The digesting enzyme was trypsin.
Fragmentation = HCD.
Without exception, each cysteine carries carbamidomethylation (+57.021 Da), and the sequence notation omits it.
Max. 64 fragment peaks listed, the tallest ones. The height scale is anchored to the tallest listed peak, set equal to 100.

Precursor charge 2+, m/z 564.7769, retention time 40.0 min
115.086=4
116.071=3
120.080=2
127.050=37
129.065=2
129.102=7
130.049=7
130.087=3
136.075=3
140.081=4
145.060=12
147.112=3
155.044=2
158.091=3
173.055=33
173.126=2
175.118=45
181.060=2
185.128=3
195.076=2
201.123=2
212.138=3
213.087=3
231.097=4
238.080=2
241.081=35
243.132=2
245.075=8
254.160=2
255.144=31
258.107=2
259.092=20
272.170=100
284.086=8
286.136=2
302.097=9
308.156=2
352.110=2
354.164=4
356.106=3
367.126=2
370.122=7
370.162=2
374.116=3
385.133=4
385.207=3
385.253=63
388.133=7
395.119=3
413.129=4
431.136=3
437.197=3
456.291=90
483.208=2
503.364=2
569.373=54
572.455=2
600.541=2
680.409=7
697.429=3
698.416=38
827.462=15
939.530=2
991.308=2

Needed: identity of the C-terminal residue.
It is arginine (R).

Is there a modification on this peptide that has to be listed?
Yes, it bears deamidation on Q5.

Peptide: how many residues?
It contains 10 residues.

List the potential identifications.
GDEEQ[+0.9840]LALPR
Match probability: 0.99

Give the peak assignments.
145.060 (a2) | 155.044 (b2-H2O) | 158.091 (y1-NH3) | 173.055 (b2) | 175.118 (y1) | 185.128 (LA internal) | 231.097 (EE-CO internal) | 241.081 (EE-H2O internal) | 243.132 (Q[+0.9840]L internal) | 245.075 (DE internal) | 254.160 (y2-H2O) | 255.144 (y2-NH3) | 259.092 (EE internal) | 272.170 (y2) | 284.086 (b3-H2O) | 302.097 (b3) | 356.106 (DEE-H2O internal) | 370.122 (EEQ[+0.9840]-H2O internal) | 374.116 (DEE internal) | 385.253 (y3) | 388.133 (EEQ[+0.9840] internal) | 413.129 (b4-H2O) | 431.136 (b4) | 456.291 (y4) | 569.373 (y5) | 698.416 (y6) | 827.462 (y7)

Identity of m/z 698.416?
m/z 698.416 is assigned as y6, that is, the last 6 residues (QLALPR), charge 1+.

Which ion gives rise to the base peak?
The ion y2 gives the peak at m/z 272.170; it corresponds to the last 2 residues (PR), charge 1+.

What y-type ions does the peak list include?
y1, y2, y3, y4, y5, y6 and y7.

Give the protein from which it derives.
Chondroitin sulfate N-acetylgalactosaminyltransferase 1 (CSGALNACT1, Q8TDX6), residues 38 to 47.